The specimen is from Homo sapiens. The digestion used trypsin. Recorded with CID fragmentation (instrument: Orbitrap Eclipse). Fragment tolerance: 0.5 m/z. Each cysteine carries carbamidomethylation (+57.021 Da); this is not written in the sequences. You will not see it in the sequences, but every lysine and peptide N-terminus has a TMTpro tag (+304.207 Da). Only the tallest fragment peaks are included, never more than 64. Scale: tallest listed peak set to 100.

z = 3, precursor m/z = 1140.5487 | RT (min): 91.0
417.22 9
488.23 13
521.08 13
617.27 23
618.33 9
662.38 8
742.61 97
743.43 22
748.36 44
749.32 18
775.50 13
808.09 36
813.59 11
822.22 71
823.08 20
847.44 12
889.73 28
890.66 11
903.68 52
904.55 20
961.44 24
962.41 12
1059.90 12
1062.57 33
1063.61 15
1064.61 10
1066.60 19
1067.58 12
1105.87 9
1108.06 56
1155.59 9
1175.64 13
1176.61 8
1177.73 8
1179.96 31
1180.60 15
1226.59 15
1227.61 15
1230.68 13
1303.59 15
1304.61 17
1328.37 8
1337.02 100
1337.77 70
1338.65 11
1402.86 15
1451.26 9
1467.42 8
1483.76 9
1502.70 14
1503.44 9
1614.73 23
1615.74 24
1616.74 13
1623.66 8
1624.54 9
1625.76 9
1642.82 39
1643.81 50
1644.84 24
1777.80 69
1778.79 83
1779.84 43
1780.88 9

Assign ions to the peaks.
417.22 [y3] | 488.23 [y4] | 617.27 [y5] | 748.36 [y6] | 847.44 [y7] | 961.44 [y8] | 1062.57 [y9] | 1175.64 [y10] | 1303.59 [y11] | 1642.82 [y14] | 822.22 [y14(2+)] | 903.68 [y15(2+)] | 662.38 [b3] | 775.50 [b4] | 1066.60 [b6] | 1226.59 [b7] | 1483.76 [b9] | 1614.73 [b10] | 808.09 [b10(2+)] | 1777.80 [b11] | 1179.96 [b16(2+)] | 1337.02 [b19(2+)] | 1502.70 [b22(2+)] | 1623.66 [b24(2+)] | 1328.37 [b19-NH3(2+)] | 618.33 [y5 iso1] | 749.32 [y6 iso1] | 962.41 [y8 iso1] | 1063.61 [y9 iso1] | 1067.58 [b6 iso1] | 1176.61 [y10 iso1] | 1615.74 [b10 iso1] | 1778.79 [b11 iso1]

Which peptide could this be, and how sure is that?
1) EEVLQYCQEMYPELQITNVMEANQR, 0.99

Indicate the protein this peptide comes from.
Amyloid beta precursor like protein 2 (APLP2, Q06481), residues 85 to 109.

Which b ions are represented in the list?
b3, b4, b6, b7, b9, b10, b11, b16, b19, b22 and b24.

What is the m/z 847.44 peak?
m/z 847.44 is y7: the last 7 residues (VMEANQR), charge 1+.